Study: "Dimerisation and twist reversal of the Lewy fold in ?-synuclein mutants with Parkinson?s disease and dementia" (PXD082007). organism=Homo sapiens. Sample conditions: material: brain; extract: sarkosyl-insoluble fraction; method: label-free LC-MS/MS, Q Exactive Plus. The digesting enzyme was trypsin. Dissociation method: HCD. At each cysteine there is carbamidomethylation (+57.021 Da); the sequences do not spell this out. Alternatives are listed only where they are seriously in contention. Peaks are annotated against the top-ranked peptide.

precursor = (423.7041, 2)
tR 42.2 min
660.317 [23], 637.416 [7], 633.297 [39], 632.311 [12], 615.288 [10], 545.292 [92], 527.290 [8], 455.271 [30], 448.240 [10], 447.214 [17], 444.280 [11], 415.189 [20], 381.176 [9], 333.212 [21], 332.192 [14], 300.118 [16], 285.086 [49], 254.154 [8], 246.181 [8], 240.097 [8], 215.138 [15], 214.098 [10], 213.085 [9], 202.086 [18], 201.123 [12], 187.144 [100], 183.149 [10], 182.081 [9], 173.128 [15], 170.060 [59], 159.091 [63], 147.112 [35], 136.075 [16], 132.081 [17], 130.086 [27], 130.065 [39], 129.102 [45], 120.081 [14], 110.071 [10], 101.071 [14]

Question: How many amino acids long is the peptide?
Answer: Peptide length = 7 residues.

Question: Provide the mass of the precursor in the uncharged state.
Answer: (m/z − 1.00728) × 2 = 845.394 Da.

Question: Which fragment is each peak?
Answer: y1 +K = 147.112; y2 +V = 246.181; y3 +S = 333.212; y4 +D = 448.240; y5 +P = 545.292; y6 +D = 660.317; y1-H2O = 129.102; y1-NH3 = 130.086; precursor-NH3^2 = 415.189; int(PDS) = 300.118; immonium W = 159.091

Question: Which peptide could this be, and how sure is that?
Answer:
1) WDPDSVK | 0.99

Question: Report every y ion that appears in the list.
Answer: y1, y2, y3, y4, y5 and y6.